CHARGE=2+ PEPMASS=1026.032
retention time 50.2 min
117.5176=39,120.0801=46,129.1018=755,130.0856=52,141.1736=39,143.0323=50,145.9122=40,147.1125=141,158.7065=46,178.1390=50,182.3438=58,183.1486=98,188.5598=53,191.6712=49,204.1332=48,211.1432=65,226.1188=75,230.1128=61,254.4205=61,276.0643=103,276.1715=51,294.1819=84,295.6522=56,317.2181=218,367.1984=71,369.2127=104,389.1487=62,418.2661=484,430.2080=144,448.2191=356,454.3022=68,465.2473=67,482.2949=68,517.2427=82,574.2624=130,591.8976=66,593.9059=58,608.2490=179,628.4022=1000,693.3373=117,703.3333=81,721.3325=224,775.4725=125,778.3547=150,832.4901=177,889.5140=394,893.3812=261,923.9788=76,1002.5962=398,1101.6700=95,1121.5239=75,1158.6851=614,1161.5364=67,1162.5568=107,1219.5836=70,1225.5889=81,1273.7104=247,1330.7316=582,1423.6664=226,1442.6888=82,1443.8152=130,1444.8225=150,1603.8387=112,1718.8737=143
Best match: GFKDC[Carbamidomethyl]LGN[Deamidated]GVLGGFPITGLK
ID confidence: 0.99
Modified residues: carbamidomethylation on C5 and deamidation on N8
Matched intensity: 83%
Bonds covered: 15 of 19
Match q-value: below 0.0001
Source protein: Elongation factor G (fusA, A0A0S3UJJ2)
Species: Prevotella intermedia
Order not fixed by the main ion series: G1-K3, P15-I16, G18-L19
Marked peaks: imm. F (120.0801), y1-H2O (129.1018), y1-NH3 (130.0856), y1 (147.1125), internal PI-CO (183.1486), internal PI (211.1432), internal DC[Carbamidomethyl] (276.0643), internal FK (276.1715), y3 (317.2181), internal PITG (369.2127), internal DC[Carbamidomethyl]L (389.1487), y4 (418.2661), b4-H2O (430.2080), b4 (448.2191), internal PITGL (482.2949), internal KDC[Carbamidomethyl]L (517.2427), b5 (608.2490), y6 (628.4022), a6 (693.3373), b6 (721.3325), y7 (775.4725), b7 (778.3547), y8 (832.4901), y9 (889.5140), b8 (893.3812), y10 (1002.5962), y11 (1101.6700), y12 (1158.6851), b11 (1162.5568), b12 (1219.5836), y13 (1273.7104), y14 (1330.7316), b14 (1423.6664), y15 (1443.8152), y15 iso1 (1444.8225), y16 (1603.8387), y17 (1718.8737)

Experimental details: Material from Prevotella intermedia ATCC 25611 = DSM 20706 was analysed. Sample details: strain: ATCC 25611. Digested with trypsin. The instrument was Orbitrap Fusion Lumos.